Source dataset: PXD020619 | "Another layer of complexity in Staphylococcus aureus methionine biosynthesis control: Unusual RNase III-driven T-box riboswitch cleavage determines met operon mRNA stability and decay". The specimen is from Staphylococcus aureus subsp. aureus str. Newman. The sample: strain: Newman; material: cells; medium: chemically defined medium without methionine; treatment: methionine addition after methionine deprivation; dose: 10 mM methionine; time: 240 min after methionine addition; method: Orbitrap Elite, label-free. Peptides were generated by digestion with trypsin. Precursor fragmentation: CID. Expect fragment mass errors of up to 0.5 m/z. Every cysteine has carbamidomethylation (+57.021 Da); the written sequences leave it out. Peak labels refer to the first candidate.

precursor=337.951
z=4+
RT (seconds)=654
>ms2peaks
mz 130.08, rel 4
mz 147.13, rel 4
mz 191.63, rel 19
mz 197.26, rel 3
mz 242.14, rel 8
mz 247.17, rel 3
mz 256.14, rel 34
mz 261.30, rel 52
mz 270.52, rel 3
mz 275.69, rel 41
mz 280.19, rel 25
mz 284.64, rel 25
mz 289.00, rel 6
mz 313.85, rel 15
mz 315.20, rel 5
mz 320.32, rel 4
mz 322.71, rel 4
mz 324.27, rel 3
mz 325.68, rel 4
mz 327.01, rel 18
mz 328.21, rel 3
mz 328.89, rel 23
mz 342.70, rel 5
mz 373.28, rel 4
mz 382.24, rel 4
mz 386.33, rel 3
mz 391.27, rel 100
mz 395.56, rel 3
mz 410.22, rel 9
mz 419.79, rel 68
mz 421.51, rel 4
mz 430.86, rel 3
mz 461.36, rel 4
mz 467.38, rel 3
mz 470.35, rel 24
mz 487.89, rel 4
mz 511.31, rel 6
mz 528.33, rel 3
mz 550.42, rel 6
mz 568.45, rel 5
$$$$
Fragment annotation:
147.13: y_1 +K
342.70: y_6 2+
391.27: y_7 2+ +P
261.30: y_7 3+
419.79: y_8 2+ +G
280.19: y_8 3+
470.35: y_9 2+ +T
410.22: b_4
511.31: b_5 +T
256.14: b_5 2+
284.64: b_6 2+ +G
242.14: y_2-H2O
275.69: b_6-H2O 2+
Leading candidate: GRPVTGPGNRPLK
Conf.: 0.99
Elemental formula: C58H101N21O16 | Calculated monoisotopic mass: 1347.7735 Da | Bonds covered: 5 of 12 | Order not fixed by the main ion series: G1-V4, G8-L12